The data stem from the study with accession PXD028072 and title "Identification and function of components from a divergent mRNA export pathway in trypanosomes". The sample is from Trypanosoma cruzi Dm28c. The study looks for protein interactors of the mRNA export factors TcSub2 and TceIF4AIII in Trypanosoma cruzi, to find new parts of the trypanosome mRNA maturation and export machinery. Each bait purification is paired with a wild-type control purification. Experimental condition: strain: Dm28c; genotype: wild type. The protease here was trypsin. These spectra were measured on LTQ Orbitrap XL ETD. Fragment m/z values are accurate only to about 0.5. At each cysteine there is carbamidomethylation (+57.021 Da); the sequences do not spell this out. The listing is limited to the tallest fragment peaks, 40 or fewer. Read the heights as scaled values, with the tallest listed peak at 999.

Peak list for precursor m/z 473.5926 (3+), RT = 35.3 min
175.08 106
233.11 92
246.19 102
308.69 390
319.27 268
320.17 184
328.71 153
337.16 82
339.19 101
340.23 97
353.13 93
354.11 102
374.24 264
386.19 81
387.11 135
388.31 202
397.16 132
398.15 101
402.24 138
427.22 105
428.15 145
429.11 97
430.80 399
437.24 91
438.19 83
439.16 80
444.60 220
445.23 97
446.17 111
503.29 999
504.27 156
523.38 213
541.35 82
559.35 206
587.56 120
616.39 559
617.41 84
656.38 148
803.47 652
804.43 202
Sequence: KLETSPFIEQAR - high
Modifications: none
Elemental formula: C63H103N17O20
Mass error: -0.4 ppm
Intensity explained: 65%
Bond coverage: 7 of 11
Precursor neutral mass: 1417.756 Da
Stretches of unproven order: K1-S5
Assigned peaks: 175.08 is y1, 246.19 is y2, 308.69 is y5²⁺, 328.71 is b6²⁺, 374.24 is y3, 402.24 is b7²⁺, 430.80 is y7²⁺, 503.29 is y4, 504.27 is y4 M+1, 523.38 is b9²⁺, 541.35 is b5-H2O, 559.35 is b5, 587.56 is b10²⁺, 616.39 is y5, 617.41 is y5 M+1, 656.38 is b6, 803.47 is b7, 804.43 is b7 M+1